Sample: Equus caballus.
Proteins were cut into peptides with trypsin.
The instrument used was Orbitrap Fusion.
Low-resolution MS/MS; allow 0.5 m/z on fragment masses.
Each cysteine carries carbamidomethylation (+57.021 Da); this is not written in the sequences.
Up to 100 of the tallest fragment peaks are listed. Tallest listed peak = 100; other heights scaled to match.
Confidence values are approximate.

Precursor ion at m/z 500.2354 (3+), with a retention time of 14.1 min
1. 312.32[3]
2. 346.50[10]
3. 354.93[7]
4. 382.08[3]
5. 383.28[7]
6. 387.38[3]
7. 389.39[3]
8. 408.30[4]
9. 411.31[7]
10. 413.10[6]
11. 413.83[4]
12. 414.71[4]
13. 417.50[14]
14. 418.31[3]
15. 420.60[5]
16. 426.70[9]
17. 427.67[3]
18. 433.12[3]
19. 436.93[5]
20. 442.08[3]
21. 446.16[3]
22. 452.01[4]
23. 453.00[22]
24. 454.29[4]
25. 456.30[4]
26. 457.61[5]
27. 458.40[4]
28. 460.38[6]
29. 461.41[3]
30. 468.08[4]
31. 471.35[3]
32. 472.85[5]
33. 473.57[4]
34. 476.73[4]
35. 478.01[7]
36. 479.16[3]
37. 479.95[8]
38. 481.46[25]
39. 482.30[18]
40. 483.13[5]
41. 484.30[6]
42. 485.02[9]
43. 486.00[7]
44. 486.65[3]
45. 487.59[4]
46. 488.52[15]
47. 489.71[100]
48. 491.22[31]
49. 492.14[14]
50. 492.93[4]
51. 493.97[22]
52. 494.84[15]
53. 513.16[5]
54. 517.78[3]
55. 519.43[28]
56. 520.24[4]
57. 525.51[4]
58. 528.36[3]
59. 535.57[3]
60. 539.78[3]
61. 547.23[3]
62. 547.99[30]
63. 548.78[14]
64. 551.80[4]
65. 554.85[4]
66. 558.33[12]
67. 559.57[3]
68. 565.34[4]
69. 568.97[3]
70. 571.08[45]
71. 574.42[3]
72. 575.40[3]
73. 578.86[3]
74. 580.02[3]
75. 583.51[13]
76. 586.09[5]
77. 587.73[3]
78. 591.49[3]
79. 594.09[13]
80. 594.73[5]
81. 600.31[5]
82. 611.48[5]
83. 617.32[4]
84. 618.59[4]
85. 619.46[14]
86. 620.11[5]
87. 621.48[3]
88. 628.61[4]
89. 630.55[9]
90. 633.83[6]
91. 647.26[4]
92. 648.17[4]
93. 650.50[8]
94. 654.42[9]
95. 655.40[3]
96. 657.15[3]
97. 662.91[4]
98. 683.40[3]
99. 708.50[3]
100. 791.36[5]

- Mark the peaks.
  y3+ (411.31); y8++ (426.70); b9++ (488.52); y9++ (491.22); b5+ (647.26); y6+ (708.50); b7+ (791.36)

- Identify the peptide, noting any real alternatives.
  [Gln->pyro-Glu]-QEYNESGPSIVHR
Match confidence: confident, 98%